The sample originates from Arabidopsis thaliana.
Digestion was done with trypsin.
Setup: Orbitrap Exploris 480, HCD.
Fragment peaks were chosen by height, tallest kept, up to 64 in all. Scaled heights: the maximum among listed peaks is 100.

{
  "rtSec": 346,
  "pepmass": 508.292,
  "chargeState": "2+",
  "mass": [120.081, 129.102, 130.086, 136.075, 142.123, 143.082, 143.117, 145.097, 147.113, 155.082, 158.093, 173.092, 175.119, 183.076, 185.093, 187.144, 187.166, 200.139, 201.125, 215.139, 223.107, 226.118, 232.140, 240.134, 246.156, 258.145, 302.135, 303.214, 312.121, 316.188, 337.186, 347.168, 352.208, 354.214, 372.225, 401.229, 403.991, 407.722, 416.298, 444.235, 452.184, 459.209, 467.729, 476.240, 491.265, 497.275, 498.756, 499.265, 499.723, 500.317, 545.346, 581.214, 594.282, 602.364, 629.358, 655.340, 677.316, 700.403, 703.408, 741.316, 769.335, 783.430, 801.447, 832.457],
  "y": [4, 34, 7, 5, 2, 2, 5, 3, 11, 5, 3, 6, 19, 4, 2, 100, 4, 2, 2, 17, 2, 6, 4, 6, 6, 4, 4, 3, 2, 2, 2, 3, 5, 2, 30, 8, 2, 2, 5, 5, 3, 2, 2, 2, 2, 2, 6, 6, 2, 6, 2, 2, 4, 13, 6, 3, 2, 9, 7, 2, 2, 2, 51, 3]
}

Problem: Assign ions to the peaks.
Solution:
147.113  y1
372.225  y3
500.317  y4
629.358  y5
700.403  y6
801.447  y7
401.229  y7^2
215.139  b2
316.188  b3
129.102  y1-H2O
130.086  y1-NH3
258.145  y2-NH3
354.214  y3-H2O
783.430  y7-H2O
187.144  a2
145.097  int. TA-CO
155.082  int. TA-H2O
173.092  int. TA
226.118  int. PQ
302.135  int. TAE

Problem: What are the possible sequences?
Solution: TITAEKPQK, 0.99

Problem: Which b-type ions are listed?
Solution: b2 and b3.

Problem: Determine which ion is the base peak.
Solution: m/z 187.144: a2, the first 2 residues (TI), charge 1+, minus CO.